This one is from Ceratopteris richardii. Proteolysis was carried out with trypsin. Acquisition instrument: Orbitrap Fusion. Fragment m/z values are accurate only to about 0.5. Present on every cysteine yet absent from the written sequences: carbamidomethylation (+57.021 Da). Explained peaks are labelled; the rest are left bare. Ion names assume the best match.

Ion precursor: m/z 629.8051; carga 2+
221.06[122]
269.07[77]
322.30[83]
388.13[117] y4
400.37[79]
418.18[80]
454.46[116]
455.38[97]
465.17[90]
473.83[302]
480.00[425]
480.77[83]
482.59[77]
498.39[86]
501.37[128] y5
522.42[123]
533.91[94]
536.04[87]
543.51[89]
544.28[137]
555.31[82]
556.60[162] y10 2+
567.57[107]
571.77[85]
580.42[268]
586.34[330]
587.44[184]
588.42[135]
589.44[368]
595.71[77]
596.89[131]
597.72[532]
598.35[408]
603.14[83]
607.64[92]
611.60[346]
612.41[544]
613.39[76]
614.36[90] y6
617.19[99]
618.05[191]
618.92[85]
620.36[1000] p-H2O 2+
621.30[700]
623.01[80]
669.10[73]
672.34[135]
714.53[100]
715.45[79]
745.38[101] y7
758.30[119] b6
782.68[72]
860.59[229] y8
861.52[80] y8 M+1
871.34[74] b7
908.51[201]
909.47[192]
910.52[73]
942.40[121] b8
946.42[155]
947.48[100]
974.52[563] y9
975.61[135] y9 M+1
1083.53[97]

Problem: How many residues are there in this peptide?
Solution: Residues: 11.

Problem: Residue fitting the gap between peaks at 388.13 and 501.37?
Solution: That is a gap of 113.24, so it matches leucine or isoleucine (L/I) (residue mass 113.08).

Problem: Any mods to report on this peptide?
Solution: Yes, specifically oxidation on M1.

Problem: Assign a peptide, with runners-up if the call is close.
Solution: M[Oxidation]HNDMLLAAAR (confidence 0.99)

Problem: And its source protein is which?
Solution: Malic enzyme (KP509_23G008600, A0A8T2RZW6), residues 509 to 519.

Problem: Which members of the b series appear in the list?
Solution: b6, b7 and b8.